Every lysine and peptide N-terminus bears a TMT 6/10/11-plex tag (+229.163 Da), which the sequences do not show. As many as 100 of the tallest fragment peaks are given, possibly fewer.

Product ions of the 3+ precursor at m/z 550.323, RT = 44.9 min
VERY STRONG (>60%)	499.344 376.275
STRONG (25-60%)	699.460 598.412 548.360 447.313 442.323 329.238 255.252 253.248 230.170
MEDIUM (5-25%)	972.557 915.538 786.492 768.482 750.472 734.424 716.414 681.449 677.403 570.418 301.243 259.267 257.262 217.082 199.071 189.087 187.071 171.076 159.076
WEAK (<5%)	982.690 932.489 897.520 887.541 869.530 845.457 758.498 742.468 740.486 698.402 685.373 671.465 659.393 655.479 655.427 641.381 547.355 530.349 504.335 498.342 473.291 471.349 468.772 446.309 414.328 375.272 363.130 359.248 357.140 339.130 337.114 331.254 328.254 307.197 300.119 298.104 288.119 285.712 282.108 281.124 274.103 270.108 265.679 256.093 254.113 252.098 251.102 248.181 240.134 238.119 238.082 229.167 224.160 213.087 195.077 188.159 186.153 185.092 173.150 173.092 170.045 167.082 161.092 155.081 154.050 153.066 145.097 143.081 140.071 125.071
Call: VIGVTSEGETAK
Probability correct: 99%
Molecular formula: C66[13C]8H127N15[15N]2O24 | Theoretical neutral mass: 1647.9449 Da | Explained intensity: 75% | Residues whose order the peaks leave open: none
Identified fragments:
y1	376.275
y2	447.313
y2²⁺	224.160
y3	548.360
y4	677.403
y5	734.424
b1	329.238
b2	442.323
b3	499.344
b4	598.412
b5	699.460
b6	786.492
b7	915.538
b8	972.557
y1-NH3	359.248
y3-H2O	530.349
y3-H2O²⁺	265.679
y4-H2O	659.393
y5-H2O	716.414
y6-H2O	845.457
y7-H2O	932.489
b5-H2O	681.449
b6-H2O	768.482
b7-H2O	897.520
a1	301.243
a2	414.328
a3	471.349
a4	570.418
a5	671.465
a6	758.498
a7	887.541
internal TA-CO	145.097
internal TA-H2O	155.081
internal EG-CO	159.076
internal TS-CO	161.092
internal TS-H2O	171.076
internal TA	173.092
internal EG	187.071
internal TS	189.087
internal SE-H2O	199.071
internal SE	217.082
internal SEG-H2O	256.093
internal GET-H2O	270.108
internal SEG	274.103
internal GET	288.119
whole tag	230.170

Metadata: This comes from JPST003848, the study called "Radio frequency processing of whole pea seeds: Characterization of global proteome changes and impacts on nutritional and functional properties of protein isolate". The specimen is from Lathyrus oleraceus subsp. oleraceus. Experimental condition: material: seed protein isolate. Proteolysis: trypsin. Data were collected on Q Exactive.